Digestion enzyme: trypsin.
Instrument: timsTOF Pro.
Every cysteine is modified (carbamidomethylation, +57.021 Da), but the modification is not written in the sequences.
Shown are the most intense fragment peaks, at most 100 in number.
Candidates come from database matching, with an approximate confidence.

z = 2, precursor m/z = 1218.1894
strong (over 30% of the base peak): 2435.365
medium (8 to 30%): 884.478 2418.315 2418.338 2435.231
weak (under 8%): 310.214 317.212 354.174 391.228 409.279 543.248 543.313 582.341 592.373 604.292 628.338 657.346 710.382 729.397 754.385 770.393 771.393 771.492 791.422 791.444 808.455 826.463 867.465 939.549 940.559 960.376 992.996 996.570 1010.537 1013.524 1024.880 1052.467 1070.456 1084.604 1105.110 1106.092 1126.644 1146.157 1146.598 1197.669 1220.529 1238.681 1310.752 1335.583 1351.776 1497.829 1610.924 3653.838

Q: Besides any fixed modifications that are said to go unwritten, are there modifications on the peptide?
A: No.

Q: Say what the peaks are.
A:
317.212	y3 +GLK
543.313	y5 +PE
657.346	y6 +N
771.393	y7 +N
884.478	y8 +I
1084.604	y10 +SI
1197.669	y11 +L
1310.752	y12 +L
1105.110	y21(2+)
826.463	b8
939.549	b9 +L
996.570	b10 +G
1238.681	b12 +EL
1351.776	b13 +L
754.385	y7-17
867.465	y8-17
310.214	b3-18
409.279	b4-18
710.382	b7-17
808.455	b8-18
2435.365	prec

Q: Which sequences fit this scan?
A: {"ILTVNGEVLGELLSIINNPEGLK": "very strong"}

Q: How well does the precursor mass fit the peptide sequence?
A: The m/z should be 1218.1914 in theory, so the error is -1.7 ppm.

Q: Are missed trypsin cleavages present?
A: It has none.